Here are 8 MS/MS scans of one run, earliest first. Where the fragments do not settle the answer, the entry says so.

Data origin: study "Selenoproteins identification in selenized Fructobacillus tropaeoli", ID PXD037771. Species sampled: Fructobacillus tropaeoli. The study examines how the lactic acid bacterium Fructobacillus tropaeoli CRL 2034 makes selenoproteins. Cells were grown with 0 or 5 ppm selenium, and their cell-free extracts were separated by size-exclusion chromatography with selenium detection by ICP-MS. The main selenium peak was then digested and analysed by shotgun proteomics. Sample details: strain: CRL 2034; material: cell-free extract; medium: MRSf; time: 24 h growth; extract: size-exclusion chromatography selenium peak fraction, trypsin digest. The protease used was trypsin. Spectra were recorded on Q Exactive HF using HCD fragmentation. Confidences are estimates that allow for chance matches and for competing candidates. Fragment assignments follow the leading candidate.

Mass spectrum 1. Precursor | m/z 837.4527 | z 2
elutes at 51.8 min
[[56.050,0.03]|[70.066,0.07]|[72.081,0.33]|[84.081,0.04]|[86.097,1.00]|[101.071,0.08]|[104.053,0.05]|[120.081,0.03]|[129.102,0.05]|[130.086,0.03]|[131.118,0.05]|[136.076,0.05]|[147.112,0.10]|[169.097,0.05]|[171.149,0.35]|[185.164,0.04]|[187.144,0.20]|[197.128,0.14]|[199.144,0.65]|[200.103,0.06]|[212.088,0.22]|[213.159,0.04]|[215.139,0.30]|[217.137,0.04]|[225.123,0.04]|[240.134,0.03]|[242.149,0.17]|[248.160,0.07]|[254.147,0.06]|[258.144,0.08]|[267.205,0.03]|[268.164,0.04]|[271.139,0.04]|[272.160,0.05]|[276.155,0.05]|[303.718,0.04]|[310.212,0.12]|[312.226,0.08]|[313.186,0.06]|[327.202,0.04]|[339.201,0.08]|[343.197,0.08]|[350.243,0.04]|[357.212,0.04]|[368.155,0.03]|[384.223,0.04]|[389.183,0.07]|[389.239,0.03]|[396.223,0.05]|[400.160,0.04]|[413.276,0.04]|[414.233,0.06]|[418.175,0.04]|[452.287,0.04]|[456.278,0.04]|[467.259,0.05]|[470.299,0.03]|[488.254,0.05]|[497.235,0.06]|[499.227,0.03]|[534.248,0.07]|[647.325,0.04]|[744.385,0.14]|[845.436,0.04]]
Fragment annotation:
y1 +K	147.112
y2 +T	248.160
y5 +GND	534.248
y6 +L	647.325
y7 +P	744.385
y8 +T	845.436
b2 +VV	199.144
b3 +I	312.226
b4 +T	413.276
b5 +G	470.299
y1-H2O	129.102
y1-NH3	130.086
b5-H2O	452.287
a2	171.149
int. VI-CO	185.164
int. IT-CO	187.144
int. IT-H2O	197.128
int. VI	213.159
int. IT	215.139
int. ITG-H2O	254.147
int. PLG	268.164
int. ITG	272.160
int. PLGND	497.235
P immonium	70.066
V immonium	72.081
K-NH3 immonium	84.081
L/I immonium	86.097
M immonium	104.053
Best match: VVITGMGAVTPLGNDTK selected as M+1
Estimated confidence: high

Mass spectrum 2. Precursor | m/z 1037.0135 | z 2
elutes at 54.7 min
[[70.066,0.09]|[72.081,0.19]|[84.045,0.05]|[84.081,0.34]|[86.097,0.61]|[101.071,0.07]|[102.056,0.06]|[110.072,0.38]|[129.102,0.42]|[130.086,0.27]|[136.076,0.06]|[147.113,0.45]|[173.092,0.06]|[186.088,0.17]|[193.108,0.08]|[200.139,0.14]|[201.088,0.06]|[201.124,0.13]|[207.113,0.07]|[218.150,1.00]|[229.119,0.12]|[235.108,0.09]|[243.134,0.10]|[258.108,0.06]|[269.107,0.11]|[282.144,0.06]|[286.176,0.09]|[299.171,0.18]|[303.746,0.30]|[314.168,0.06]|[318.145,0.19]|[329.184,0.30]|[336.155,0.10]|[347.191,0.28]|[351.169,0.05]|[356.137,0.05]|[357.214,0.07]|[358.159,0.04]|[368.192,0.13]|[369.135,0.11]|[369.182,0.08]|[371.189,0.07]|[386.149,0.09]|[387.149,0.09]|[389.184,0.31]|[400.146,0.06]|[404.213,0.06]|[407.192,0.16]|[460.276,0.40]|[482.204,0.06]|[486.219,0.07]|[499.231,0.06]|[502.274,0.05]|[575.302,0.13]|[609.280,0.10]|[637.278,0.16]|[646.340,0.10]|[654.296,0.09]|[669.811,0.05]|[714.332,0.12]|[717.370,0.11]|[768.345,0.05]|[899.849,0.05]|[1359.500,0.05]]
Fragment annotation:
y1 +K	147.113
y2 +A	218.150
y3 +E	347.191
y4 +L	460.276
y5 +D	575.302
y6 +A	646.340
y7 +A	717.370
b2 +QG	186.088
b3 +I	299.171
b6 +SMH	654.296
y1-H2O	129.102
y1-NH3	130.086
y2-H2O	200.139
y2-NH3	201.124
y3-H2O	329.184
b3-NH3	282.144
b4-H2O	368.192
b5-H2O	499.231
b6-NH3	637.278
b12-NH3++	669.811
a1	101.071
int. EA-CO	173.092
int. EA	201.088
int. VE	229.119
int. LE	243.134
int. AAD	258.108
int. MH	269.107
int. LEA	314.168
int. SMH	356.137
int. DLE	358.159
int. VEAA	371.189
int. EAAD	387.149
int. GISM	389.184
int. MHM	400.146
V immonium	72.081
E-H2O immonium	84.045
K-NH3 immonium	84.081
L/I immonium	86.097
E immonium	102.056
H immonium	110.072
Best match: QGISMHMQTLVEAADLEAK selected as M+1
Estimated confidence: high

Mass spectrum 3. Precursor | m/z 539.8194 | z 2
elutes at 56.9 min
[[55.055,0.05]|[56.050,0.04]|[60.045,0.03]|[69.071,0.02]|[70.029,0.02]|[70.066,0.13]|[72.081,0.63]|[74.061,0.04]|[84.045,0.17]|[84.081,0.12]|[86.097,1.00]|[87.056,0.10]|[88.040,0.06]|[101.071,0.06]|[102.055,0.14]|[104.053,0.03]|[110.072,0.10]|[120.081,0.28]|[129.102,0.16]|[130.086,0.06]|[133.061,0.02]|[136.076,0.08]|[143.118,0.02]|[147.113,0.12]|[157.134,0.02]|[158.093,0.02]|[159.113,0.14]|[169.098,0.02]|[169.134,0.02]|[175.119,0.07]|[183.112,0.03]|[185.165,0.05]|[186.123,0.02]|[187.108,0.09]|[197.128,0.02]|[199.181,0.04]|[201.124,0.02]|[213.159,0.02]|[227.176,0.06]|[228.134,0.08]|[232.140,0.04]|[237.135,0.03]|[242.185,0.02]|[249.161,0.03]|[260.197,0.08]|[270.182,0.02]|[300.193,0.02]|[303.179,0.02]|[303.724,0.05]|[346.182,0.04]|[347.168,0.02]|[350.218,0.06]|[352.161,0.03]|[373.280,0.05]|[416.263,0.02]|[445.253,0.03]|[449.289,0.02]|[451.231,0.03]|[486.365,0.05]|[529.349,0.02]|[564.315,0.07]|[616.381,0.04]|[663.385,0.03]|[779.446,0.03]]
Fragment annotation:
y1 +R	175.119
y3 +GA	303.179
y4 +L	416.263
y5 +L	529.349
y6 +S	616.381
y7 +Y	779.446
b2 +SV	187.108
b3 +I	300.193
y1-NH3	158.093
b2-H2O	169.098
b4-H2O	445.253
a1	60.045
a2	159.113
int. SL-H2O	183.112
int. VI-CO	185.165
int. LL-CO	199.181
int. SL	201.124
int. VI	213.159
int. LL	227.176
V immonium	72.081
L/I immonium	86.097
Y immonium	136.076
Best match: SVIYSLLGAR
Estimated confidence: medium

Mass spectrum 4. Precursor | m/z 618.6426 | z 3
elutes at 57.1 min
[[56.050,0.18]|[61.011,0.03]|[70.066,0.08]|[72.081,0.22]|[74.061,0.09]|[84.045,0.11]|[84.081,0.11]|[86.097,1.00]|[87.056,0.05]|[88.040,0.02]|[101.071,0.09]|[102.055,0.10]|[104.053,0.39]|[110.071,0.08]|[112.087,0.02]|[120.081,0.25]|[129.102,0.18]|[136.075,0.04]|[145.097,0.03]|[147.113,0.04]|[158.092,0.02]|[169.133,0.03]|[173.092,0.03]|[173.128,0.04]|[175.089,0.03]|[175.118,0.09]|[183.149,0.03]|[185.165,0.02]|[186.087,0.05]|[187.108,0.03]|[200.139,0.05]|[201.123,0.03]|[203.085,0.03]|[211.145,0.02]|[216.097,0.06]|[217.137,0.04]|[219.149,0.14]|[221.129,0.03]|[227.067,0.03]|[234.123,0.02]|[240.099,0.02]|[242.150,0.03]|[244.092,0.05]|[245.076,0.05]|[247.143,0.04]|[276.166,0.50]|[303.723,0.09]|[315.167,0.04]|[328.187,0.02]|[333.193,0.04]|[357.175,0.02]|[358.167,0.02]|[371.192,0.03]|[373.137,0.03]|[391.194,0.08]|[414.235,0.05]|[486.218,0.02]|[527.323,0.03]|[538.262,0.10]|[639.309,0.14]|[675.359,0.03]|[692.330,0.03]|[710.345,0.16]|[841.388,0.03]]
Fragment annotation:
y1 +R	175.118
y2 +T	276.166
y3 +D	391.194
y4 +F	538.262
y5 +T	639.309
y6 +A	710.345
y7 +M	841.388
b2 +AK	200.139
b3 +D	315.167
b4 +V	414.235
b5 +I	527.323
y1-NH3	158.092
y6-H2O	692.330
int. AT-CO	145.097
int. AT	173.092
int. MA-CO	175.089
int. MA	203.085
int. QD-CO	216.097
int. DE-H2O	227.067
int. IQ	242.150
int. QD	244.092
int. DE	245.076
int. DVI	328.187
int. IQD	357.175
int. QDE	373.137
int. IQDE	486.218
V immonium	72.081
T immonium	74.061
E-H2O immonium	84.045
K-NH3 immonium	84.081
L/I immonium	86.097
D immonium	88.040
Q immonium	101.071
E immonium	102.055
M immonium	104.053
R-NH3 immonium	112.087
F immonium	120.081
Best match: AKDVIQDELMATFDTR selected as M+1
Estimated confidence: high

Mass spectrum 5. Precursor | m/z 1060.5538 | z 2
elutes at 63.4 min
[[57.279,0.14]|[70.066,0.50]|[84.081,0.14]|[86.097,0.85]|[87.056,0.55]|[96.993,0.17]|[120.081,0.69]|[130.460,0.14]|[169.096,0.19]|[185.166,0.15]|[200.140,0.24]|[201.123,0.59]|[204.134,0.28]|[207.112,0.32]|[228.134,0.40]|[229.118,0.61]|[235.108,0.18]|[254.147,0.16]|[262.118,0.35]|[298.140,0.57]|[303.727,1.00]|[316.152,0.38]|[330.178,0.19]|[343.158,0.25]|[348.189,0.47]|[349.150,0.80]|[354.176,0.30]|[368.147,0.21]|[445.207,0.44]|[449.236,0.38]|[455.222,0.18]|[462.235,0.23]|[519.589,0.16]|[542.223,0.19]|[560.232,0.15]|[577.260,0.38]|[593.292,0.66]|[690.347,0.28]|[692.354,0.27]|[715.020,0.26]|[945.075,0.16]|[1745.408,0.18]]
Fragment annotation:
y2 +GK	204.134
y4 +GS	348.189
y5 +T	449.236
y7 +GS	593.292
y8 +V	692.354
b2 +DI	229.118
b3 +S	316.152
b5 +FN	577.260
b6 +L	690.347
y4-H2O	330.178
b3-H2O	298.140
b4-H2O	445.207
b5-NH3	560.232
a2	201.123
int. PA	169.096
int. NL-CO	200.140
int. SF-CO	207.112
int. NL	228.134
int. SF	235.108
int. FN	262.118
int. SFN	349.150
int. PAGQ	354.176
int. PAGQT	455.222
int. ISFN	462.235
P immonium	70.066
K-NH3 immonium	84.081
L/I immonium	86.097
N immonium	87.056
F immonium	120.081
Best match: DISFNLPAGQTLGIVGSTGSGK selected as M+1
Estimated confidence: fairly high

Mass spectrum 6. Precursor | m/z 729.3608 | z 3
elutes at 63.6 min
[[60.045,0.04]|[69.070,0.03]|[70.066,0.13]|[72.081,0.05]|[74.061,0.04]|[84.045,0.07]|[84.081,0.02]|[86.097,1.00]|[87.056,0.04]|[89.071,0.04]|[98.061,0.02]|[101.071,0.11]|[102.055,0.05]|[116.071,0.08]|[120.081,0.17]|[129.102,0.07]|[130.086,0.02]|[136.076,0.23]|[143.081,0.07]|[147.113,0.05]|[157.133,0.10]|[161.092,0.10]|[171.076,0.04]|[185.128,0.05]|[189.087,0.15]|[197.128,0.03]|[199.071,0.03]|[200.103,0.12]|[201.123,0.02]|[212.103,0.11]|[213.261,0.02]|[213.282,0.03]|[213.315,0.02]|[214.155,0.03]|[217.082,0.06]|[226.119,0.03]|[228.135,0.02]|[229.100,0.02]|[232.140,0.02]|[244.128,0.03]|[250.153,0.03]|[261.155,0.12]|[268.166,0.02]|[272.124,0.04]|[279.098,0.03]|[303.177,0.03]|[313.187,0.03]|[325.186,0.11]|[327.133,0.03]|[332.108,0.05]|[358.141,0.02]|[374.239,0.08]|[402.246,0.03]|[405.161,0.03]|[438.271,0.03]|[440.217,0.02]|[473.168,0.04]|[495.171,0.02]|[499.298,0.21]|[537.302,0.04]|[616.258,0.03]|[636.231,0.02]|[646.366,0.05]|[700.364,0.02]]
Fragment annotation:
y1 +K	147.113
y1++	74.061
y2 +N	261.155
y3 +L	374.239
y4 +Y	537.302
y5 +Y	700.364
b2 +ST	189.087
b4 +TD	405.161
b6 +PN	616.258
y1-H2O	129.102
y1-NH3	130.086
y2-NH3	244.128
b2-H2O	171.076
b3-H2O	272.124
a1	60.045
a2	161.092
int. LA-CO	157.133
int. LA	185.128
int. TD-H2O	199.071
int. AQ	200.103
int. IS	201.123
int. PN	212.103
int. TD	217.082
int. NL	228.135
int. DY	279.098
int. LAQ	313.187
int. PNL	325.186
int. YY	327.133
int. SED	332.108
int. PNLL	438.271
int. YYL	440.217
int. SEDY	495.171
P immonium	70.066
E-H2O immonium	84.045
K-NH3 immonium	84.081
L/I immonium	86.097
N immonium	87.056
Q immonium	101.071
E immonium	102.055
Y immonium	136.076
Best match: STTDPNLLAQISEDYYLNK selected as M+1
Estimated confidence: fairly high

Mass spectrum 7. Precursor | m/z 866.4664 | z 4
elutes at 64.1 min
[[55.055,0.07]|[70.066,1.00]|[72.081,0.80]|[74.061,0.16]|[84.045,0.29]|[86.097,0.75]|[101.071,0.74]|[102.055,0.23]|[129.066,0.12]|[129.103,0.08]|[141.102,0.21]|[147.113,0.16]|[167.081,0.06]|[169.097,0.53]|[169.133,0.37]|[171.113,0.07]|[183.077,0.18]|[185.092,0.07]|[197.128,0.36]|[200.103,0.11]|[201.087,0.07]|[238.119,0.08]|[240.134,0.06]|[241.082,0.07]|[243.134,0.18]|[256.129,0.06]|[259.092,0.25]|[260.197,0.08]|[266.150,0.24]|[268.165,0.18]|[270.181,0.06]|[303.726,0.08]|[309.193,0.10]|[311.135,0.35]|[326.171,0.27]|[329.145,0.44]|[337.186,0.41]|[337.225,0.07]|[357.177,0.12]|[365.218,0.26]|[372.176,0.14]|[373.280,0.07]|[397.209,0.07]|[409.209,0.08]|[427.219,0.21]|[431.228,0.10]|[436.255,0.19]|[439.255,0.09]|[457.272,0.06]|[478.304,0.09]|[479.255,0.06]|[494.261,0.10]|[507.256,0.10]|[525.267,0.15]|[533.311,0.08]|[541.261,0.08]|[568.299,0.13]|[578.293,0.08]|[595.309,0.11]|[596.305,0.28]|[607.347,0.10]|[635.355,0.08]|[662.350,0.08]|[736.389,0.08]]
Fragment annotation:
y1 +K	147.113
y1++	74.061
y2 +I	260.197
y3 +L	373.280
y8++	457.272
y12++	635.355
b2 +EA	201.087
b3 +Q	329.145
b5 +PV	525.267
b6 +A	596.305
y1-H2O	129.103
b2-H2O	183.077
b3-H2O	311.135
b5-H2O	507.256
b6-H2O	578.293
a1	102.055
int. AP-CO	141.102
int. PS-H2O	167.081
int. AP	169.097
int. PV-CO	169.133
int. VA	171.113
int. PS	185.092
int. PV	197.128
int. AQ	200.103
int. PSA-H2O	238.119
int. APA	240.134
int. EE-H2O	241.082
int. IE	243.134
int. PSA	256.129
int. EE	259.092
int. PAP	266.150
int. PVA	268.165
int. EVP	326.171
int. APAP	337.186
int. TPSA	357.177
int. PVAP	365.218
int. IEE	372.176
int. EVPA	397.209
int. PVET	427.219
int. PVAPA	436.255
int. PVIE	439.255
int. PAPVI	478.304
int. PAPVE	494.261
int. PVAPAP	533.311
int. PTNLD	541.261
int. PVIEE	568.299
int. PAPVET	595.309
int. PAPVIE	607.347
P immonium	70.066
V immonium	72.081
E-H2O immonium	84.045
L/I immonium	86.097
Q immonium	101.071
Best match: EAQPVAPAPVIEEVPAPAPVETPSATPTNLDLIK selected as M+1
Estimated confidence: fairly high

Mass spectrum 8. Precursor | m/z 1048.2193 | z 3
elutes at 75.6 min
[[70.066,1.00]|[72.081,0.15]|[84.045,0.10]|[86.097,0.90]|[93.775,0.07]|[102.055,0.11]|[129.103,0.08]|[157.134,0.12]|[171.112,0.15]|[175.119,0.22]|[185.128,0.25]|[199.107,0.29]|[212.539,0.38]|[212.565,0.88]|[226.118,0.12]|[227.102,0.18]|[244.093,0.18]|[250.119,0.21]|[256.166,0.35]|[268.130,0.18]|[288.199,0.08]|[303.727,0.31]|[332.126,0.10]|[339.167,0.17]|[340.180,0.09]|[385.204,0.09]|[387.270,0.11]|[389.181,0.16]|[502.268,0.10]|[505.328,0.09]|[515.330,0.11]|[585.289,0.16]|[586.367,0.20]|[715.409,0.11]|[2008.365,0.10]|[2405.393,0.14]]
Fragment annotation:
y1 +R	175.119
y2 +L	288.199
y3 +V	387.270
y4 +Q	515.330
y5 +A	586.367
y6 +E	715.409
b2 +AL	185.128
b3 +A	256.166
a2	157.134
int. PT-CO	171.112
int. PT	199.107
int. PQ	226.118
int. EP	227.102
int. PQY	389.181
int. PQYL	502.268
int. PTSALD	585.289
P immonium	70.066
V immonium	72.081
E-H2O immonium	84.045
L/I immonium	86.097
E immonium	102.055
Best match: ALAM[+15.9949]EPQYLLLDEPTSALDPELEAQVLR selected as M+1
Estimated confidence: fairly high